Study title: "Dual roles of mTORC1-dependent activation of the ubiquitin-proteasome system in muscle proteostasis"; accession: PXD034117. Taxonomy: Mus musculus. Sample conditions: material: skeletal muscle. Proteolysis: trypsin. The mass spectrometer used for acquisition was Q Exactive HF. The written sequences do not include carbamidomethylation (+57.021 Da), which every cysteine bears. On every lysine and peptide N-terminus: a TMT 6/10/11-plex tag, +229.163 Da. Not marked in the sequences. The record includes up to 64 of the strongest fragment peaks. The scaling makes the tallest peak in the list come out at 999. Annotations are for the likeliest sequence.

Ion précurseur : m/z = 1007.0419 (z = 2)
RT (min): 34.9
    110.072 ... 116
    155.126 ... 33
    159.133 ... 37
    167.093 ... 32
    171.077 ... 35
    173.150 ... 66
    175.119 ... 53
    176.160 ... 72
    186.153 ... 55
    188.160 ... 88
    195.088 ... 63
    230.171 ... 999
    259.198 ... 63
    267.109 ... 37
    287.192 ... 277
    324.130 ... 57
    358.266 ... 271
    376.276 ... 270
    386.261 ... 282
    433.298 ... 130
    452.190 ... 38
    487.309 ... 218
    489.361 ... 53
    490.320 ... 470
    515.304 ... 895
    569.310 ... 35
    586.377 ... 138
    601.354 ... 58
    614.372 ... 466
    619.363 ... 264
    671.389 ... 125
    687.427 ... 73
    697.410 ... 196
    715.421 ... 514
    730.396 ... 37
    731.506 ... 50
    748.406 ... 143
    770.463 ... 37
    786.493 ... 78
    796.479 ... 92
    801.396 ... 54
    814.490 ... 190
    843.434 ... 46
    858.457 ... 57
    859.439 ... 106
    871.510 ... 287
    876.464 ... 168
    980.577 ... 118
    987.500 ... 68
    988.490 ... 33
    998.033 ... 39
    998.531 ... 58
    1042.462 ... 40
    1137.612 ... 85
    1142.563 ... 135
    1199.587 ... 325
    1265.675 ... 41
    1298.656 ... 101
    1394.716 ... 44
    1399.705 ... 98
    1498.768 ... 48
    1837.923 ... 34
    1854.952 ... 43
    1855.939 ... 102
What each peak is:
ion	m/z
y1	376.28
y2	433.30
y3	490.32
y4	619.36
y5	748.41
y6	876.46
y8	1142.56
y9	1199.59
y10	1298.66
y11	1399.71
y12	1498.77
b1	287.19
b2	386.26
b3	515.30
b4	614.37
b5	715.42
b6	814.49
b7	871.51
b9	1137.61
b9++	569.31
b10	1265.68
b11	1394.72
y4-H2O	601.35
y5-H2O	730.40
y6-H2O	858.46
y6-NH3	859.44
y7-H2O	987.50
b5-H2O	697.41
b6-H2O	796.48
a1	259.20
a2	358.27
a3	487.31
a4	586.38
a5	687.43
a6	786.49
parent-H2O++	998.03
parent-NH3++	998.53
internal-GH-CO	167.09
internal-GH	195.09
internal-HE	267.11
internal-GHE	324.13
internal-GHEQ	452.19
immonium H	110.07
cleaved tag	230.17
Interpretation: GVEVTVGHEQEEGGK
Posterior probability: 99%
Close rivals: none found
Mods: only the fixed ones
Error: +5.6 ppm
Explained intensity: 87%
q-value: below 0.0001
Neutral mass: 2012.069 Da
Order taken from the database: H8-E9